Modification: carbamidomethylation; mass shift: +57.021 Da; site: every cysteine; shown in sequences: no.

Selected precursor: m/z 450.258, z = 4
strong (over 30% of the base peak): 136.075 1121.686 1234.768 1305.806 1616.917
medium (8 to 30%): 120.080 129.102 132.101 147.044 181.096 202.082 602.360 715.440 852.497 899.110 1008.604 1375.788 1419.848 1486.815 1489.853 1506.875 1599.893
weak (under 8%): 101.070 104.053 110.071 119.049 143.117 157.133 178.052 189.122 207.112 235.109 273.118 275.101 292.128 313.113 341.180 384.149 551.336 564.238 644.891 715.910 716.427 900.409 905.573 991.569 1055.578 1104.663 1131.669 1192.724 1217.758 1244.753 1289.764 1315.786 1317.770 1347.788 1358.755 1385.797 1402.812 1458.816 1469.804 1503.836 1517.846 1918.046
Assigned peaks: immonium Y (136.075), y10 (1121.686), y12 (1305.806), y11 (1234.768), y15-H2O (1616.917), y14 (1506.875), y9 (1008.604), y13 (1419.848), y6 (602.360), y14-NH3 (1489.853), y8 (852.497), y1 (132.101), y7 (715.440), int(SN) (202.082), immonium H (110.071), b2 (292.128), y13-NH3 (1402.812), y10-NH3 (1104.663), y9-NH3 (991.569), int(SNA) (273.118), b2-NH3 (275.101), y2 (189.122), b5 (564.238), y12-NH3++ (644.891), immonium Q (101.070)
Best candidate: YQSNAILRHLGRSLGL
Certainty: 0.99
Could also be: nothing close
Modifications: none; Formula: C79H132N26O22; Calculated monoisotopic mass: 1797.0009 Da; Matched intensity: 70%; Cleavages seen: 11 of 15; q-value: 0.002; Precursor neutral mass: 1797.003 Da

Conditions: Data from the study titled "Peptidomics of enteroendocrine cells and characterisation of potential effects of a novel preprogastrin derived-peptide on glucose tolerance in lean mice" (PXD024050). Taxonomy: Mus musculus. Note that the peptides were measured with no protease digestion. The data come from Q Exactive.